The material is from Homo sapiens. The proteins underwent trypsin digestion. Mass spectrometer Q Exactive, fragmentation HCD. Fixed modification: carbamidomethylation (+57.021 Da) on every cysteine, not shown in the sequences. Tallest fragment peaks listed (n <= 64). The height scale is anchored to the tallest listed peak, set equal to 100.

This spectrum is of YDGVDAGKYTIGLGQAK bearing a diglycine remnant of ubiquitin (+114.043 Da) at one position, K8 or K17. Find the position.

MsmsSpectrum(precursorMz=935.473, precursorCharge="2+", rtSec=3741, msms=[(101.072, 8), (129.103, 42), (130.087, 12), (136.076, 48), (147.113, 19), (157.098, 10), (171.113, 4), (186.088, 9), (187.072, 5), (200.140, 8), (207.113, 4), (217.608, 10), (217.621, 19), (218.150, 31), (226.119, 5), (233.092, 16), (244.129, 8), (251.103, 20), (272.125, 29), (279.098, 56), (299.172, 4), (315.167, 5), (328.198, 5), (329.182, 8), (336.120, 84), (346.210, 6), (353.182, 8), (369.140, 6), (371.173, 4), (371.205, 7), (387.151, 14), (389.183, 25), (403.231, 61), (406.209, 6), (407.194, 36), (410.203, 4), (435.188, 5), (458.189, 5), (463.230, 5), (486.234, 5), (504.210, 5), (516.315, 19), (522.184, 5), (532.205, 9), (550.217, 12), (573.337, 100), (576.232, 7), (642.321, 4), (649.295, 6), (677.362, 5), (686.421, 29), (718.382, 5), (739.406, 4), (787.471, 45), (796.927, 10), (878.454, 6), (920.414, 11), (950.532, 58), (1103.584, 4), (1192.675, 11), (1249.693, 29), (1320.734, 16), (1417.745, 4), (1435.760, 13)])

Looking at y4 at 403.231, y6 at 573.337 and y9 at 950.532, the match is with K8, not with K17. Result: site K8, YDGVDAGK(gg)YTIGLGQAK.

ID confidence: very strong, 99%
Assigned peaks: 101.072 (immonium Q) | 129.103 (y1-18) | 130.087 (y1-17) | 136.076 (immonium Y) | 147.113 (y1) | 157.098 (internal GV) | 171.113 (internal IG) | 186.088 (internal GQ) | 187.072 (internal DA) | 200.140 (y2-18) | 218.150 (y2) | 251.103 (a2) | 272.125 (internal DGV) | 279.098 (b2) | 299.172 (internal LGQ) | 328.198 (y3-18) | 329.182 (y3-17) | 336.120 (b3) | 346.210 (y3) | 371.205 (internal AGK(gg)) | 387.151 (internal DGVD) | 403.231 (y4) | 406.209 (internal K(gg)Y) | 407.194 (a4) | 435.188 (b4) | 463.230 (internal GK(gg)Y) | 486.234 (internal DAGK(gg)) | 516.315 (y5) | 532.205 (b5-18) | 550.217 (b5) | 573.337 (y6) | 686.421 (y7) | 718.382 (y13^2) | 787.471 (y8) | 920.414 (b8) | 950.532 (y9) | 1192.675 (y10) | 1249.693 (y11) | 1320.734 (y12) | 1417.745 (y13-18) | 1435.760 (y13)